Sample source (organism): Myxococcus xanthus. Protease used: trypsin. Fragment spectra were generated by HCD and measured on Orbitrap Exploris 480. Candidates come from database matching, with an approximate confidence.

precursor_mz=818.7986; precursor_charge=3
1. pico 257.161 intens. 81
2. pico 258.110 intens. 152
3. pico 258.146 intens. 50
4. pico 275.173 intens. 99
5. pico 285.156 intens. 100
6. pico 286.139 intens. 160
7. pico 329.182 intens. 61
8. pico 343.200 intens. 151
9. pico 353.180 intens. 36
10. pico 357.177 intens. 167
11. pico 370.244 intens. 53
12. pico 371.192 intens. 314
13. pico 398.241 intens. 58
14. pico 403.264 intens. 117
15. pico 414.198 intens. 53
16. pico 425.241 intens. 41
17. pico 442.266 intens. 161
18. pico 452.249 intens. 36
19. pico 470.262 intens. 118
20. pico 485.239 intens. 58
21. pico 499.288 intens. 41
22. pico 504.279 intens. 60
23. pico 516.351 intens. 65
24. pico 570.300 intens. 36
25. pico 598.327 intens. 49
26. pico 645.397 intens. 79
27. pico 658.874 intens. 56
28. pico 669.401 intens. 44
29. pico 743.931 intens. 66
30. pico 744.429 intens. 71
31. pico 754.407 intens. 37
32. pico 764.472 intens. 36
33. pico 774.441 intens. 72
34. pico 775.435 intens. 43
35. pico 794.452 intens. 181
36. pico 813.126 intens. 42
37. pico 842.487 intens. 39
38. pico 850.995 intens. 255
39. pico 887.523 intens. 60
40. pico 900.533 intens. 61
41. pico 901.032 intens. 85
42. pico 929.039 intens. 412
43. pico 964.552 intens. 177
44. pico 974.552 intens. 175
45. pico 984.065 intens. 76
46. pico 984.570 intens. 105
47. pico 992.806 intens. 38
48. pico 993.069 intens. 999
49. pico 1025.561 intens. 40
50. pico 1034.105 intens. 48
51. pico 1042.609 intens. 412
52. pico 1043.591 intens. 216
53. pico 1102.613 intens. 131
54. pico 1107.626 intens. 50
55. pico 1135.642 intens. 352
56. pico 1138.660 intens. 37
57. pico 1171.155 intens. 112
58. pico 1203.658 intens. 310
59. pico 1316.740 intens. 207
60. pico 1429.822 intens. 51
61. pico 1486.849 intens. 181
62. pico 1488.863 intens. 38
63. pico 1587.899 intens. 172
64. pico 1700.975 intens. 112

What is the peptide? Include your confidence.
LAGEVGAGVLTGLLTQSLEELKQK (almost certain, 99%)

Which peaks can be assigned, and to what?
y2-H2O = 257.161 | int(AGE) = 258.110 | y2-NH3 = 258.146 | y2 = 275.173 | int(VGAG) = 285.156 | int(GEV) = 286.139 | int(QSL) = 329.182 | a4 = 343.200 | b4-H2O = 353.180 | int(AGEV) = 357.177 | int(LKQ) = 370.244 | b4 = 371.192 | y3 = 403.264 | a5 = 442.266 | b5-H2O = 452.249 | b5 = 470.262 | int(ELKQ) = 499.288 | y4 = 516.351 | b7 = 598.327 | y5 = 645.397 | y11²⁺ = 658.874 | y13²⁺ = 743.931 | y13²⁺ isotope = 744.429 | b9 = 754.407 | y6 = 774.441 | y14²⁺ = 794.452 | precursor-NH3³⁺ = 813.126 | y15-NH3²⁺ = 842.487 | y15²⁺ = 850.995 | y7 = 887.523 | y16²⁺ = 900.533 | y16²⁺ isotope = 901.032 | y17²⁺ = 929.039 | y18²⁺ = 964.552 | y8 = 974.552 | y19-H2O²⁺ = 984.065 | y19-NH3²⁺ = 984.570 | y19²⁺ = 993.069 | b12 = 1025.561 | y20-NH3²⁺ = 1034.105 | y20²⁺ = 1042.609 | y9 = 1102.613 | y22²⁺ = 1135.642 | b13 = 1138.660 | y23²⁺ = 1171.155 | y10 = 1203.658 | y11 = 1316.740 | y12 = 1429.822 | y13 = 1486.849 | y14 = 1587.899 | y15 = 1700.975

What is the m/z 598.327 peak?
The signal at m/z 598.327 corresponds to b7, namely the first 7 residues (LAGEVGA), charge 1+.

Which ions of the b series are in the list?
b4, b5, b7, b9, b12 and b13.

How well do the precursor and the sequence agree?
Taking 818.7986 as the calculated m/z, the error equals -0.1 ppm.

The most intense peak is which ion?
Assignment for m/z 993.069: y19²⁺, i.e. the last 19 residues (GAGVLTGLLTQSLEELKQK), charge 2+.